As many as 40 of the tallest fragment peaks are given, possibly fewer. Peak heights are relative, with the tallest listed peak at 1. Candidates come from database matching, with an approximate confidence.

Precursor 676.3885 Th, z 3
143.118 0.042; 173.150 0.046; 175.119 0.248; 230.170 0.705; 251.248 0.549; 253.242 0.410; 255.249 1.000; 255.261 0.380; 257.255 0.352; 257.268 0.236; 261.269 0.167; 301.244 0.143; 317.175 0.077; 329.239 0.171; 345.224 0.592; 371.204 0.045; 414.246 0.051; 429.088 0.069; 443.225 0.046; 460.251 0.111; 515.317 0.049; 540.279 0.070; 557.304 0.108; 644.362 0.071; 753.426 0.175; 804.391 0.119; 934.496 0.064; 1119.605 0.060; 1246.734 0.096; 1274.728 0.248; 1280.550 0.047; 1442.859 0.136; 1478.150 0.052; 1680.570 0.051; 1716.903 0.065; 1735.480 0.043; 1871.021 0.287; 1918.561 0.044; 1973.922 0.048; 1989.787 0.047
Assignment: (tmt)-VWEC(cam)LK(tmt)PVPN(deam)GLR (confident)
PTMs: a TMT 6/10/11-plex tag on the N-terminus, carbamidomethylation on C4, a TMT 6/10/11-plex tag on K6 and deamidation on N10
Elemental formula: C87[13C]8H153N21[15N]2O23S
Precursor error: -0.1 ppm
Intensity explained: 40%
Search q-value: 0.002
Organism: Cyprinodon variegatus
Fragment annotation:
175.119: y1+
230.170: intact tag
301.244: a1+
329.239: b1+
345.224: y3+
443.225: y4-NH3+
460.251: y4+
515.317: b2+
540.279: y5-NH3+
557.304: y5+
644.362: b3+
753.426: y7+
804.391: b4+
1246.734: a6+
1274.728: b6+

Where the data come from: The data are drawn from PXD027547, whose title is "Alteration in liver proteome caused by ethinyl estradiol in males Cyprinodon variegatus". The sample was sourced from Cyprinodon variegatus. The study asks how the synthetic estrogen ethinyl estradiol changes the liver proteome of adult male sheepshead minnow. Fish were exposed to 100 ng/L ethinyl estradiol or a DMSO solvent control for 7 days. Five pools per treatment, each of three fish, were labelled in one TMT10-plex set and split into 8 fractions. The sample: run type: fraction series; material: liver; sex: male; TMT mix: 5 ethinyl estradiol 100 ng/L pools and 5 solvent control (DMSO) pools; time: 7 days exposure. The protein sample was treated with trypsin for digestion. Measurements were performed with LTQ Orbitrap Elite as the instrument.